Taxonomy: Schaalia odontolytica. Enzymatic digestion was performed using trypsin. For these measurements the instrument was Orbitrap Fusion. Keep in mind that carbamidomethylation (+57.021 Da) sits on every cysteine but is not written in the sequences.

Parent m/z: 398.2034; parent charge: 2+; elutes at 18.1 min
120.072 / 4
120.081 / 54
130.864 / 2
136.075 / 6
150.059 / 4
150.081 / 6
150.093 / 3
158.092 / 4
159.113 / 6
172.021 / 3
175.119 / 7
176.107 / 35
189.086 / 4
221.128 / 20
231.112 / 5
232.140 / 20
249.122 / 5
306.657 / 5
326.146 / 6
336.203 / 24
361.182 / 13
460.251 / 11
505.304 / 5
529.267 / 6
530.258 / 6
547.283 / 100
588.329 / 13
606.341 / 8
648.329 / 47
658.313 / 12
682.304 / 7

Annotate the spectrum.
175.119 = y1 | 232.140 = y2 | 361.182 = y3 | 460.251 = y4 | 547.283 = y5 | 648.329 = y6 | 249.122 = b2 | 158.092 = y1-NH3 | 529.267 = y5-H2O | 530.258 = y5-NH3 | 231.112 = b2-H2O | 221.128 = a2 | 189.086 = internal TS | 120.081 = immonium F

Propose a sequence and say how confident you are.
FTSVEGR (confidence 99%)

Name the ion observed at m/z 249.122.
The peak at m/z 249.122 is b2: the first 2 residues (FT), charge 1+.

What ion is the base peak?
You are looking at y5 at m/z 547.283, which corresponds to the last 5 residues (SVEGR), charge 1+.

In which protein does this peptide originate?
ACP S-malonyltransferase (APY09_06880, A0A0V8RSX2), residues 3028 to 3034; number of other genes with the same peptide: 3.

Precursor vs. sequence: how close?
That is an error of 0.0 ppm, since the calculated m/z is 398.2034.